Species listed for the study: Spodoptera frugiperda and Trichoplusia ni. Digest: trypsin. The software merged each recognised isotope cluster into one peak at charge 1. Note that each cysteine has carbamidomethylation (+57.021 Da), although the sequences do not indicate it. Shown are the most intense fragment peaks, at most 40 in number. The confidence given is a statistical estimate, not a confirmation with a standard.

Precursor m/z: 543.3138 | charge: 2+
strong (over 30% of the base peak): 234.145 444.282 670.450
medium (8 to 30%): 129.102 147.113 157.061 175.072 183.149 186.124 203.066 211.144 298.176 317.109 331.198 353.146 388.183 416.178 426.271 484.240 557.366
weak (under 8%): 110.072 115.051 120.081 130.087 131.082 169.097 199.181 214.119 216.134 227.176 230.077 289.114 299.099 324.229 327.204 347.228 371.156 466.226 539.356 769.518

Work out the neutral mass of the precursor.
The neutral mass is 1084.613 Da, from (m/z − 1.00728) × 2.

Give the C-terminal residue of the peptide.
Lysine (K).

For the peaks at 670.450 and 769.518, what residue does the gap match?
Between the peaks lies a gap of 99.068, matching valine (V), for which the residue mass is 99.068.

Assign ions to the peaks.
y1 +K (147.113) | y2 +S (234.145) | y3 +L (347.228) | y4 +P (444.282) | y5 +L (557.366) | y6 +L (670.450) | y7 +V (769.518) | b2 +SD (203.066) | b3 +N (317.109) | b4 +V (416.178) | y1-H2O (129.102) | y1-NH3 (130.087) | y2-H2O (216.134) | y4-H2O (426.271) | y5-H2O (539.356) | b3-H2O (299.099) | a2 (175.072) | a3 (289.114) | a4 (388.183) | int(LP-CO) (183.149) | int(NV-CO) (186.124) | int(LL-CO) (199.181) | int(LP) (211.144) | int(NV) (214.119) | int(LL) (227.176) | int(DN) (230.077) | int(PLS) (298.176) | int(LLP) (324.229) | int(NVL) (327.204)

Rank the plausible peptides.
SDNVLLPLSK
Probability: 0.99